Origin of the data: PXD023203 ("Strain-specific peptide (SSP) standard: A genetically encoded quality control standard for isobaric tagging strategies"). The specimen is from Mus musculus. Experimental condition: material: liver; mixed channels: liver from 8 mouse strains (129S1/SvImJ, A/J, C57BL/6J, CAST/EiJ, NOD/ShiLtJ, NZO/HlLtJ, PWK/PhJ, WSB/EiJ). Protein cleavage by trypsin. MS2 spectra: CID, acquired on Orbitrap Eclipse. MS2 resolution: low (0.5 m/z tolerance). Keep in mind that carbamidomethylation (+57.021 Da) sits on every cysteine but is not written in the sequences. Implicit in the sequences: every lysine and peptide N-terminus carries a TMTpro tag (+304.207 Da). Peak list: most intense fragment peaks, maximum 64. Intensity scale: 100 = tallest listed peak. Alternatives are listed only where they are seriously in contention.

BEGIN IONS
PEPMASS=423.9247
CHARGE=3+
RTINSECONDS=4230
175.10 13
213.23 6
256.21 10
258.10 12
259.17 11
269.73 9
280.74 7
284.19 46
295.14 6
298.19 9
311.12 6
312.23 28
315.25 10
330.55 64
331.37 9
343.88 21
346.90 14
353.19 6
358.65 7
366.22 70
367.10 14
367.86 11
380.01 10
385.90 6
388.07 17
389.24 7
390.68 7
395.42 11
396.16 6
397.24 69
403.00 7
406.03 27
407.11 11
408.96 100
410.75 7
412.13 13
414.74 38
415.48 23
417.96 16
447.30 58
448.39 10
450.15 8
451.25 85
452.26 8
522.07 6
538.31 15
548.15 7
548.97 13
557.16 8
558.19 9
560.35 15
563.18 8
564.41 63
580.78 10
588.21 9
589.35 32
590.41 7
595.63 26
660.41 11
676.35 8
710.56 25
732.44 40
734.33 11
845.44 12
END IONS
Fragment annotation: 175.10 = y_1, 213.23 = y_3 2+, 269.73 = y_4 2+, 295.14 = y_2-NH3, 298.19 = y_5 2+, 312.23 = y_2, 412.13 = y_7 2+, 417.96 = prec-H2O 3+, 447.30 = b_2, 448.39 = b_2 13C, 538.31 = y_4, 560.35 = b_3, 732.44 = b_5, 845.44 = b_6
Best hit: AALS[+27.9949]GLLHR, fairly high
PTMs: formylation on S4
Formula: C50[13C]7H97N15[15N]2O15
Theoretical neutral mass: 1268.7526 Da
Error: -0.2 ppm
Bonds covered: 7 of 8
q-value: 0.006
Neutral mass: 1268.752 Da
Order taken from the database: A1-A2